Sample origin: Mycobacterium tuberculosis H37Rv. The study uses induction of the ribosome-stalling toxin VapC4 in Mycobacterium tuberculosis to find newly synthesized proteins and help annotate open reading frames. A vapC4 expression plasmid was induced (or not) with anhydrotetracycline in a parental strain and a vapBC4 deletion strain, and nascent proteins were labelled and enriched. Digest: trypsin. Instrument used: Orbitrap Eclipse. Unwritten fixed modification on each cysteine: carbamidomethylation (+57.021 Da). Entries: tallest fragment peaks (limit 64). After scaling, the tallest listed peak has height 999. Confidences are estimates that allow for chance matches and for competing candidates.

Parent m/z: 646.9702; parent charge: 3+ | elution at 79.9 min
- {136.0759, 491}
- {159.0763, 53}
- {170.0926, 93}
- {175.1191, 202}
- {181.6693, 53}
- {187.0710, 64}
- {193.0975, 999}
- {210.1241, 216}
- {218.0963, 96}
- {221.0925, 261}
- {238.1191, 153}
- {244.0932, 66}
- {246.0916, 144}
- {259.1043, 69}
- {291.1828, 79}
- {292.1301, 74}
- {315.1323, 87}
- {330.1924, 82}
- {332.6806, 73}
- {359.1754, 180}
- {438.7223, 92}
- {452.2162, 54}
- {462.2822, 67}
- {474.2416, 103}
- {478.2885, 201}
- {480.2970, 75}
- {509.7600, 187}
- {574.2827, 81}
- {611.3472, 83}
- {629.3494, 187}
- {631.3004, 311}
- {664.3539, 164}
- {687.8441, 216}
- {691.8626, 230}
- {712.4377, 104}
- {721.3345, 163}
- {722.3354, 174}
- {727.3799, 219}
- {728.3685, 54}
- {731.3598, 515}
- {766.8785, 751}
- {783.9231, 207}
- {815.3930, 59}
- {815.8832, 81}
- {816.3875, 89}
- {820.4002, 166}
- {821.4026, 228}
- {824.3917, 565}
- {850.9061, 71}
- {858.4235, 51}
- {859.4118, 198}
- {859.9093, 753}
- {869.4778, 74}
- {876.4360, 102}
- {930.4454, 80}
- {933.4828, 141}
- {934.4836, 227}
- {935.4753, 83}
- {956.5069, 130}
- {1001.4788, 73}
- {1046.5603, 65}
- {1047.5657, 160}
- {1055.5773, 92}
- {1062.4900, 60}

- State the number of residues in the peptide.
  18 residues.

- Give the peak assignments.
  136.0759 -> imm. Y, 159.0763 -> AS internal, 175.1191 -> y1, 187.0710 -> AD internal, 193.0975 -> a2, 221.0925 -> b2, 244.0932 -> NE internal, 292.1301 -> b3, 315.1323 -> NEA internal, 332.6806 -> y5²⁺, 438.7223 -> y7²⁺, 474.2416 -> y8²⁺, 478.2885 -> y3, 509.7600 -> y9²⁺, 574.2827 -> y10²⁺, 631.3004 -> y11²⁺, 664.3539 -> y5, 687.8441 -> y12²⁺, 731.3598 -> y13²⁺, 766.8785 -> y14²⁺, 815.3930 -> y15-H2O²⁺, 815.8832 -> y15-NH3²⁺, 816.3875 -> y15-NH3²⁺+i, 824.3917 -> y15²⁺, 850.9061 -> y16-H2O²⁺, 858.4235 -> y7-H2O, 859.4118 -> y7-NH3, 859.9093 -> y16²⁺, 876.4360 -> y7, 930.4454 -> y8-NH3, 1001.4788 -> y9-NH3

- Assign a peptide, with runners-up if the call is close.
  GYADASLNEAAPDADRFR
Confidence in the match: confident

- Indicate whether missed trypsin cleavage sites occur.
  The number of missed sites is 1: after R16.

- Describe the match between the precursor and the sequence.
  The calculated m/z is 646.9695, so the error is +1.0 ppm.

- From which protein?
  Uncharacterized protein Rv3412 (Rv3412, P9WKY9), residues 117 to 134.

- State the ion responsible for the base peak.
  m/z 193.0975 = a2; the first 2 residues (GY), charge 1+, minus CO.